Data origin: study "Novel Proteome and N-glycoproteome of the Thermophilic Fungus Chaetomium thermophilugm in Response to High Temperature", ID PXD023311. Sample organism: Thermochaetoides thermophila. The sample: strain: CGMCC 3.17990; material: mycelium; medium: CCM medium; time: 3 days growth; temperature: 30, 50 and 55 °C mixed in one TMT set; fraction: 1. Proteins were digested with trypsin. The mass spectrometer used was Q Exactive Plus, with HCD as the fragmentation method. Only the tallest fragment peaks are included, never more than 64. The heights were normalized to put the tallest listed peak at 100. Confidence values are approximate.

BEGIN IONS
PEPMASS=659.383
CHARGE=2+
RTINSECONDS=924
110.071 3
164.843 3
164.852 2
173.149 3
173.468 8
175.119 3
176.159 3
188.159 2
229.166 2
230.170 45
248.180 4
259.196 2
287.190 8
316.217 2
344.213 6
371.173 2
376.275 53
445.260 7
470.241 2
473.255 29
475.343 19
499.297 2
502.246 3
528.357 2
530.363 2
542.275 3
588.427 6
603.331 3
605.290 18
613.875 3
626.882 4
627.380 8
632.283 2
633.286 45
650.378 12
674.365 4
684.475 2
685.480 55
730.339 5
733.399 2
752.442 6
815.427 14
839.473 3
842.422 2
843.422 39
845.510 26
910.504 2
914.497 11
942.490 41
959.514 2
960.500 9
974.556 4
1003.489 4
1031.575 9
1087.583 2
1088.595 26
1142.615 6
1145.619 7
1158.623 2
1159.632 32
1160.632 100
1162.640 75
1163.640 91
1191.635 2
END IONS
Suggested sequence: [TMT6plex]-GGEC[Carbamidomethyl]PLVK[TMT6plex]
Confidence in the match: 99%
Modified residues: a TMT 6/10/11-plex tag on the N-terminus, carbamidomethylation on C4 and a TMT 6/10/11-plex tag on K8 | Calculated monoisotopic mass: 1316.7528 Da | Species: Chaetomium thermophilum
Peak identities:
* 230.170 = whole tag
* 259.196 = a(1)
* 287.190 = b(1)
* 316.217 = a(2)
* 344.213 = b(2)
* 371.173 = internal C[Carbamidomethyl]PL
* 376.275 = y(1)
* 445.260 = a(3)
* 470.241 = internal C[Carbamidomethyl]PLV
* 473.255 = b(3)
* 475.343 = y(2)
* 588.427 = y(3)
* 605.290 = a(4)
* 633.286 = b(4)
* 650.378 = parent-H2O²⁺
* 685.480 = y(4)
* 730.339 = b(5)
* 815.427 = a(6)
* 843.422 = b(6)
* 845.510 = y(5)
* 914.497 = a(7)
* 942.490 = b(7)
* 974.556 = y(6)
* 1031.575 = y(7)